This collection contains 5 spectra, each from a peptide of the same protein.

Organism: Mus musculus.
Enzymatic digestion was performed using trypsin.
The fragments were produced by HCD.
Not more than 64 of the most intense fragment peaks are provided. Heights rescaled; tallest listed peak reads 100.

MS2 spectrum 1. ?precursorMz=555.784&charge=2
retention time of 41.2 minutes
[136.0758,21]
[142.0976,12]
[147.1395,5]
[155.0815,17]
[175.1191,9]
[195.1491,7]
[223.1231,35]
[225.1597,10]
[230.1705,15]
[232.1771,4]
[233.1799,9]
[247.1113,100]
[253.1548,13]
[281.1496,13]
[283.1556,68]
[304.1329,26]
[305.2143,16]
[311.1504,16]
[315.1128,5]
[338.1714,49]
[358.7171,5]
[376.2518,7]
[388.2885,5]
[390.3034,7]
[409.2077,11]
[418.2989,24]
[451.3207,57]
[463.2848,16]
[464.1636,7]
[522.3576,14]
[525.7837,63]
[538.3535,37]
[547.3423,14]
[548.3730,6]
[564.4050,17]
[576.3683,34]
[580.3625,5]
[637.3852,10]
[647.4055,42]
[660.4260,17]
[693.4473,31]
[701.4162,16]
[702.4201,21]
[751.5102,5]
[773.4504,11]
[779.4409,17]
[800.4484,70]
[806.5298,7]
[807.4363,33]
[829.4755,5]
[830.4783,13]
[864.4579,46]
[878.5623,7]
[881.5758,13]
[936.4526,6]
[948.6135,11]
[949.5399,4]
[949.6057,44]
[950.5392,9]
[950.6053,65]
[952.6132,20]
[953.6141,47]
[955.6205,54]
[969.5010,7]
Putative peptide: (+304.21)-ASLAC(+57.02)GPM [0.98]
Fragment annotation: 247.1113 y2 | 304.1329 y3 | 464.1636 y4 | 376.2518 b1 | 463.2848 b2 | 576.3683 b3 | 647.4055 b4 | 807.4363 b5 | 864.4579 b6 | 548.3730 a3 | 779.4409 a5 | 315.1128 int. C(+57.02)GP | 305.2143 whole tag

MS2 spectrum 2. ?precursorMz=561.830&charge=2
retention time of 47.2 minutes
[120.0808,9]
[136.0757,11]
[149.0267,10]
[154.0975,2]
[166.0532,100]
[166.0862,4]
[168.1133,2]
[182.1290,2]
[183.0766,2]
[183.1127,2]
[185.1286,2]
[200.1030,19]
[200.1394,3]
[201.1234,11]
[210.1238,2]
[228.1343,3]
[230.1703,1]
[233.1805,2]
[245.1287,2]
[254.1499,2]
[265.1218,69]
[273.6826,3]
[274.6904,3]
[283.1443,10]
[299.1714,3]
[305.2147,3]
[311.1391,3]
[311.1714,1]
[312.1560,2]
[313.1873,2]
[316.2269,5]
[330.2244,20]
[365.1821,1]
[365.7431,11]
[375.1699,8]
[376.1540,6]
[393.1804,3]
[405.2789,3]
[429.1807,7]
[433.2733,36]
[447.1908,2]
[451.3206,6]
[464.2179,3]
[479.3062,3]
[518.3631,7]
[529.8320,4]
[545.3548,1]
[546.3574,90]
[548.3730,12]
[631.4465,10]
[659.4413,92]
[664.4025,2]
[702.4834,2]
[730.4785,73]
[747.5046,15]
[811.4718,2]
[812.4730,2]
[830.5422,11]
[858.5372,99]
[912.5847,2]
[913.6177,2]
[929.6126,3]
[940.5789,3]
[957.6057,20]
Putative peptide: (+304.21)-QLIAQVM(+15.99) [0.99]
Fragment annotation: 166.0532 y1 | 265.1218 y2 | 393.1804 y3 | 464.2179 y4 | 433.2733 b1 | 546.3574 b2 | 659.4413 b3 | 730.4785 b4 | 858.5372 b5 | 957.6057 b6 | 201.1234 y2-CH4SO | 375.1699 y3-H2O | 376.1540 y3-NH3 | 447.1908 y4-NH3 | 940.5789 b6-NH3 | 405.2789 a1 | 518.3631 a2 | 631.4465 a3 | 702.4834 a4 | 830.5422 a5 | 929.6126 a6 | 529.8320 prec-CH4SO++ | 185.1286 int. IA | 200.1030 int. AQ | 200.1394 int. QV-CO | 228.1343 int. QV | 299.1714 int. AQV | 313.1873 int. IAQ | 305.2147 whole tag

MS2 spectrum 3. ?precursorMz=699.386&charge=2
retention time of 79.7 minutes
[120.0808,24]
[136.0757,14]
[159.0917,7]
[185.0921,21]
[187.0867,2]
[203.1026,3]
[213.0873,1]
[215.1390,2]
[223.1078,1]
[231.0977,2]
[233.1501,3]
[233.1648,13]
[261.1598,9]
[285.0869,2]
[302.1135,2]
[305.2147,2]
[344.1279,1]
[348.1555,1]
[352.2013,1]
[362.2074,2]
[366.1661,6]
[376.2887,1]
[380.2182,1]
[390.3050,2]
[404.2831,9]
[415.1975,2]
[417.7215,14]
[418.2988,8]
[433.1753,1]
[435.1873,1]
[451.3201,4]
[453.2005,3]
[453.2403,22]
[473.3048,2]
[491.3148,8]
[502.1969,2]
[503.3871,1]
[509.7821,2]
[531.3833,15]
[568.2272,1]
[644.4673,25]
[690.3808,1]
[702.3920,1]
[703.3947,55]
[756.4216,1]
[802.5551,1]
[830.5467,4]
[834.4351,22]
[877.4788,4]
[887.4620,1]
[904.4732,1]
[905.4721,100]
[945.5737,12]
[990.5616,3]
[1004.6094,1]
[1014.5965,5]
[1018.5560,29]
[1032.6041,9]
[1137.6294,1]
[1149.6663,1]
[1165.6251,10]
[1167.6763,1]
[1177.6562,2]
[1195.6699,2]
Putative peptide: (+304.21)-VSPDMAIFIT [0.99]
Fragment annotation: 233.1501 y2 | 380.2182 y3 | 404.2831 b1 | 491.3148 b2 | 703.3947 b4 | 834.4351 b5 | 905.4721 b6 | 1018.5560 b7 | 1165.6251 b8 | 215.1390 y2-H2O | 362.2074 y3-H2O | 473.3048 b2-H2O | 887.4620 b6-H2O | 376.2887 a1 | 877.4788 a6 | 990.5616 a7 | 1137.6294 a8 | 690.3808 prec-H2O++ | 185.0921 int. SP | 213.0873 int. PD | 233.1648 int. IF-CO | 261.1598 int. IF | 344.1279 int. PDM | 120.0808 Imm-F | 305.2147 whole tag

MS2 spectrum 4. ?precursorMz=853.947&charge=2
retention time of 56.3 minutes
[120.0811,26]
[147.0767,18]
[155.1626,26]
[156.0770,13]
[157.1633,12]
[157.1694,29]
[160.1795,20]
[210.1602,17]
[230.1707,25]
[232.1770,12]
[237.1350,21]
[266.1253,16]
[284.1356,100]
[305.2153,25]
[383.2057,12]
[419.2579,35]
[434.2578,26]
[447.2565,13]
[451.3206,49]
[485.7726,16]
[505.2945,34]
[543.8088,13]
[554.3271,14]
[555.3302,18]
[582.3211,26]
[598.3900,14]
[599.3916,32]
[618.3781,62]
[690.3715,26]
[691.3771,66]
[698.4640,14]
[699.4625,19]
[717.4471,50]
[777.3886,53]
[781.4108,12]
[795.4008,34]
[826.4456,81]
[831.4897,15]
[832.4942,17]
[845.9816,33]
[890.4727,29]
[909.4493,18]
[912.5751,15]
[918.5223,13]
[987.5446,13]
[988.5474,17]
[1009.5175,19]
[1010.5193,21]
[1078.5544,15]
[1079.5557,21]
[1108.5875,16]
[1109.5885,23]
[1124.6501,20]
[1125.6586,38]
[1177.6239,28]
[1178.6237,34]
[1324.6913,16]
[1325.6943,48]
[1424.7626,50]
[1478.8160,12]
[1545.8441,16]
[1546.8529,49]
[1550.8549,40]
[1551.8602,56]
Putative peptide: (+304.21)-EAIVNSC(+57.02)VFVHQ [0.99]
Fragment annotation: 147.0767 y1 | 284.1356 y2 | 383.2057 y3 | 434.2578 b1 | 505.2945 b2 | 618.3781 b3 | 717.4471 b4 | 831.4897 b5 | 918.5223 b6 | 1078.5544 b7 | 1177.6239 b8 | 1324.6913 b9 | 266.1253 y2-H2O | 120.0811 Imm-F | 305.2153 whole tag | 1178.6237 b8 isotope

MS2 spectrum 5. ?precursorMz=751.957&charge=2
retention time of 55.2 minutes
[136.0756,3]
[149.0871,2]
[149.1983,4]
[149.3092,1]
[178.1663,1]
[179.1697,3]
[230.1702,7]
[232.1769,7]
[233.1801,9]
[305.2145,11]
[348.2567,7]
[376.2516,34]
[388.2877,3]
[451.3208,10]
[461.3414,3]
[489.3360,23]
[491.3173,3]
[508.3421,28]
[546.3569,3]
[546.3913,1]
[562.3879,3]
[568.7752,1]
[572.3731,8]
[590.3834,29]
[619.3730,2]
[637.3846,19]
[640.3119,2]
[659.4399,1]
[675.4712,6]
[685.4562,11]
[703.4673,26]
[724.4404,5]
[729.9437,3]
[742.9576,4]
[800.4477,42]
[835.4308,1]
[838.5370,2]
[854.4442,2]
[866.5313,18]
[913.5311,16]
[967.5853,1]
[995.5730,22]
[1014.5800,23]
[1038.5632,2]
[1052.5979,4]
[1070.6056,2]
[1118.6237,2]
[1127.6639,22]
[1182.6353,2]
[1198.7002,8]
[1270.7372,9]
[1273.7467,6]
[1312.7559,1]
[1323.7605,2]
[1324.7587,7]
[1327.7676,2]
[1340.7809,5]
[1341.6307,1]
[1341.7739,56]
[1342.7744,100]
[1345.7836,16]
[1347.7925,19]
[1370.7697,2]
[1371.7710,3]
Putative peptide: (+304.21)-ALTIYEGK(+304.21) [0.99]
Fragment annotation: 451.3208 y1 | 508.3421 y2 | 637.3846 y3 | 800.4477 y4 | 913.5311 y5 | 1014.5800 y6 | 1127.6639 y7 | 376.2516 b1 | 489.3360 b2 | 590.3834 b3 | 703.4673 b4 | 866.5313 b5 | 995.5730 b6 | 1052.5979 b7 | 491.3173 y2-NH3 | 619.3730 y3-H2O | 572.3731 b3-H2O | 685.4562 b4-H2O | 348.2567 a1 | 461.3414 a2 | 562.3879 a3 | 675.4712 a4 | 838.5370 a5 | 967.5853 a6 | 742.9576 prec-H2O++ | 136.0756 Imm-Y | 305.2145 whole tag

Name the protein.
Cytoplasmic dynein 1 heavy chain 1 (Dync1h1, Q9JHU4).